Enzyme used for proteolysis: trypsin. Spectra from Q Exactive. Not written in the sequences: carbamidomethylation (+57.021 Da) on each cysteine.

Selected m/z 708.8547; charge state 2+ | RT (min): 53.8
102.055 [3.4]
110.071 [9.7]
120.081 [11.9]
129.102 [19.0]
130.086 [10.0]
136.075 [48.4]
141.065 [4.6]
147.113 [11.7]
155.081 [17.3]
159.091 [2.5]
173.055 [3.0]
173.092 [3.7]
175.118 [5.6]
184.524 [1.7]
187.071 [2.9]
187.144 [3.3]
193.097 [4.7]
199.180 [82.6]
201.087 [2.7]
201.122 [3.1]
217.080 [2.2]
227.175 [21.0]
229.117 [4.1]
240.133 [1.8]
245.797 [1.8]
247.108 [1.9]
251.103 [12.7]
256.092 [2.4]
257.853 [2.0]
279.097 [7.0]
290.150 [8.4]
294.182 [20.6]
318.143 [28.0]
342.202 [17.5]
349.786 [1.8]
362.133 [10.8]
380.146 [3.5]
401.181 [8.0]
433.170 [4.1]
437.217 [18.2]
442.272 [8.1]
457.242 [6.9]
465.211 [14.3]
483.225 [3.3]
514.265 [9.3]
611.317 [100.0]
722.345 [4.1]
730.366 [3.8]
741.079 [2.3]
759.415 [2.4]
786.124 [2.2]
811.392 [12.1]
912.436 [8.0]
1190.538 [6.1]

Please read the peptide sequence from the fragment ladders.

For precursor m/z 708.8547 and charge 2+: neutral mass 1415.695 Da.

From the C-terminus, the y series, with water plus one proton (19.018) as its origin:
y1 147.113: +128.095 = K
y2 294.182: +147.069 = F
y3 457.242: +163.060 = Y
y4 514.265: +57.023 = G
y5 611.317: +97.052 = P
y7 811.392: +200.075 = tentatively A + E, order unknown
y8 912.436: +101.044 = T
y10 1190.538: +278.102 = tentatively D + Y, or F + M, order unknown
Last y ion to whole peptide (MH+): 226.16 = a mass that would fit L/I + L/I

Here is the b series, read from the N-terminus and starting from a proton (1.007):
b2 227.175: +226.168 = a mass that would fit L/I + L/I
b3 342.202: +115.027 = D

The complement of y 912.436 lies 163.07 from b 342.202: Y

Partial sequence: <226.168>DYT<200.075>PGYFK.

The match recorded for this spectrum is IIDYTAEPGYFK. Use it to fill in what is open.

II accounts for the 226.168 gap (calc. 226.168).
AE accounts for the 200.075 gap (calc. 200.080).
The peptide's calculated mass is 1415.697 Da.

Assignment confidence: 0.99
Fragment assignments:
m/z 147.11: y1 +K
m/z 294.18: y2 +F
m/z 457.24: y3 +Y
m/z 514.27: y4 +G
m/z 611.32: y5 +P
m/z 811.39: y7 +AE
m/z 912.44: y8 +T
m/z 1190.54: y10 +DY
m/z 227.18: b2 +II
m/z 342.20: b3 +D
m/z 129.10: y1-H2O
m/z 130.09: y1-NH3
m/z 722.35: y6-H2O
m/z 199.18: a2
m/z 155.08: internal-PG
m/z 173.09: internal-TA
m/z 201.09: internal-AE
m/z 201.12: internal-ID-CO
m/z 229.12: internal-ID
m/z 251.10: internal-DY-CO
m/z 279.10: internal-DY
m/z 318.14: internal-PGY
m/z 362.13: internal-DYT-H2O
m/z 380.15: internal-DYT
m/z 465.21: internal-PGYF
m/z 102.06: E immonium
m/z 120.08: F immonium
m/z 136.08: Y immonium